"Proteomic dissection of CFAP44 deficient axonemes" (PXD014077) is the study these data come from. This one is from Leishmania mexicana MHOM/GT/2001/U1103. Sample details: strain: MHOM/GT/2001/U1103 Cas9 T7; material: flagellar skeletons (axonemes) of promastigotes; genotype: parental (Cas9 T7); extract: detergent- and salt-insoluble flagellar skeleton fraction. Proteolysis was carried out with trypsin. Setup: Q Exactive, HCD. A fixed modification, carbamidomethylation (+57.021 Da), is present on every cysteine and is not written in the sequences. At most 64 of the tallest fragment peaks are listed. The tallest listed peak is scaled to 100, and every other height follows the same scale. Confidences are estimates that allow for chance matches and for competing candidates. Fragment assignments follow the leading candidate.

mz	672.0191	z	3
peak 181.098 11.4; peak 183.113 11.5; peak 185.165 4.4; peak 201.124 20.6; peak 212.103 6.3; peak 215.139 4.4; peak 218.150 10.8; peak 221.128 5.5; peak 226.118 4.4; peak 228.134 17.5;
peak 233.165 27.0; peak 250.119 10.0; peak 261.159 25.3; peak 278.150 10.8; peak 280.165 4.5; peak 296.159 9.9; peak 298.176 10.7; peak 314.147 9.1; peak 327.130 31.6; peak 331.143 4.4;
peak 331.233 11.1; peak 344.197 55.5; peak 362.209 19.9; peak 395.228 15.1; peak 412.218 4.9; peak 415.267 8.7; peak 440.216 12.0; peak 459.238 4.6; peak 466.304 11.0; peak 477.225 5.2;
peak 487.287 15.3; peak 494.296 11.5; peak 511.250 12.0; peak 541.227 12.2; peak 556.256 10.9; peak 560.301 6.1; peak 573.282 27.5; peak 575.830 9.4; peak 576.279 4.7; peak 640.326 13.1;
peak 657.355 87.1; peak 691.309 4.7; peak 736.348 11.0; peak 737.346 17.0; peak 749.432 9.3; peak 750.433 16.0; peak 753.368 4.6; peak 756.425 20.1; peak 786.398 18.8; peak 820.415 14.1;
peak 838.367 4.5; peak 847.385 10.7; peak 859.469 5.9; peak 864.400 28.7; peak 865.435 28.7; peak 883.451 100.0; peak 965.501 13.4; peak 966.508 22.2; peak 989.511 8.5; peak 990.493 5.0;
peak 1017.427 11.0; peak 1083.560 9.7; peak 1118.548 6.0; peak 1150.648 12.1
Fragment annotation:
y2-NH3 201.124
int(PGG) 212.103
y2 218.150
int(PPT-H2O) 278.150
int(PTV-H2O) 280.165
int(PPT) 296.159
int(PTV) 298.176
int(PGGD) 327.130
int(CGI) 331.143
y3 331.233
int(PPTV) 395.228
int(PGGDL) 440.216
b4 459.238
int(PPTVV) 494.296
int(PGGDLA) 511.250
b5-NH3 556.256
y6 560.301
b5 573.282
y12²⁺ 575.830
y7-NH3 640.326
y7 657.355
b6 736.348
y8 756.425
b7-NH3 847.385
b7 864.400
y12 1150.648
Top hit: KCGINYQPPTVVPGGDLAK (99%)
Modified residues: only the fixed ones
Chemical formula: C89H144N24O27S
Calculated mass: 2013.0353 Da
Share of listed intensity explained: 42%
Bonds covered: 9 of 18
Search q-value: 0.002
Specificity: one end was not made by the enzyme